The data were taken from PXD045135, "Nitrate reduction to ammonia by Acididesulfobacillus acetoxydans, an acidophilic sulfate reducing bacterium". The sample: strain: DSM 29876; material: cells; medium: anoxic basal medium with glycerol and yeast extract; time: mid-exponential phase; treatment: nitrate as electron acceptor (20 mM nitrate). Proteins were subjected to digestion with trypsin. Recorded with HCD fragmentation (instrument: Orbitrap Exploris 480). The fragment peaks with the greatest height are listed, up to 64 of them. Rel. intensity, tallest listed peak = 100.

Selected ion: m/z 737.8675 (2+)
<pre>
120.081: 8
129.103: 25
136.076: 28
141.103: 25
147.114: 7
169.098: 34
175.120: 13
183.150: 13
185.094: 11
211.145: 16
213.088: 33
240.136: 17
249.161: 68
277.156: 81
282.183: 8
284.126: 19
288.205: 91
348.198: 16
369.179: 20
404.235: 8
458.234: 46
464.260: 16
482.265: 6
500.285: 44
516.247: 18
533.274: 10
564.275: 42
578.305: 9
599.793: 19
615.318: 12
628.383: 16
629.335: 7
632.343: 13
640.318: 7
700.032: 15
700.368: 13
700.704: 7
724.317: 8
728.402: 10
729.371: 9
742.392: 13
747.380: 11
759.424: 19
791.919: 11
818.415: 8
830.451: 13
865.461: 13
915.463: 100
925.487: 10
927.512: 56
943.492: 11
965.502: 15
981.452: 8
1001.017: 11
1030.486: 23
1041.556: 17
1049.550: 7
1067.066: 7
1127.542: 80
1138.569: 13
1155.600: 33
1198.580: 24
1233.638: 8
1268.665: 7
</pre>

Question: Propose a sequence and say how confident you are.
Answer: LYAPDPADVEWAK
Posterior probability: 99%

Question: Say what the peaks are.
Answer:
- y1, 147.114
- y3, 404.235
- y4, 533.274
- y5, 632.343
- y7, 818.415
- y8, 915.463
- y8(2+), 458.234
- y9, 1030.486
- y10, 1127.542
- y10(2+), 564.275
- y11, 1198.580
- y11(2+), 599.793
- b2, 277.156
- b3, 348.198
- y1-18, 129.103
- y4-17, 516.247
- y5-17, 615.318
- a2, 249.161
- internal AP-28, 141.103
- internal AP, 169.098
- internal PD-28, 185.094
- internal PD, 213.088
- internal APD, 284.126
- imm. Y, 136.076
Another precursor seems to contribute: IPAAEFVNTINNPAMKPDIR, 3+, precursor 737.73. Ions: y1 175.120, b2 211.145, b3 282.183, y2 288.205, b5 482.265, y4 500.285, y5 628.383, b6 629.335, b7 728.402, y6 759.424, y8 927.512, b9 943.492, y9 1041.556, y10 1155.600